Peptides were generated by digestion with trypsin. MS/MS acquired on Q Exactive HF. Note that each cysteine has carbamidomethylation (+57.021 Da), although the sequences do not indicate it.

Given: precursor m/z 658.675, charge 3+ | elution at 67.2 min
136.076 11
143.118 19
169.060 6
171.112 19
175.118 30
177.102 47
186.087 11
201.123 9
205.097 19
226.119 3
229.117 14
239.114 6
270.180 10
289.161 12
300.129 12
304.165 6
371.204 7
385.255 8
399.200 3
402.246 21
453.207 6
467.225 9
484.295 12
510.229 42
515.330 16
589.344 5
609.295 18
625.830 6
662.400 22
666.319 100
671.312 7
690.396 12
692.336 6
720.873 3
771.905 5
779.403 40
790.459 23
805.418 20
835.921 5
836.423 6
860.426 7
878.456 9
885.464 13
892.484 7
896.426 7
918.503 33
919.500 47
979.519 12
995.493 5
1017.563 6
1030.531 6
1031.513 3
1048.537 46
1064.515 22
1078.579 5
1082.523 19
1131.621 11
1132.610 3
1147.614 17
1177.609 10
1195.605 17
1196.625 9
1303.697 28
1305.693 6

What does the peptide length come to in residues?
Length: 18 residues.

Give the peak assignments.
666.319 → y6
177.102 → a2
510.229 → y4
779.403 → y7
175.118 → y1
1303.697 → y12
1064.515 → b10-H2O
1082.523 → b10
143.118 → internal LG-CO
205.097 → b2
171.112 → internal LG
609.295 → y5
1195.605 → b11
229.117 → internal VE
885.464 → y16(2+)
979.519 → y9
136.076 → imm Y
270.180 → internal LGV
201.123 → internal SI
467.225 → internal VETH
892.484 → y8
671.312 → b6
896.426 → b8
836.423 → y15(2+) isotope
239.114 → internal TH
304.165 → b3
453.207 → y3
995.493 → b9
835.921 → y15(2+)
1078.579 → y10
226.119 → internal PQ

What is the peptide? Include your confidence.
GFVETHPQVSILGVGYDR 99%

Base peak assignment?
For m/z 666.319, the assignment is y6: the last 6 residues (GVGYDR), charge 1+.

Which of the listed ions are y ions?
y1, y3, y4, y5, y6, y7, y8, y9, y10, y12, y15 and y16.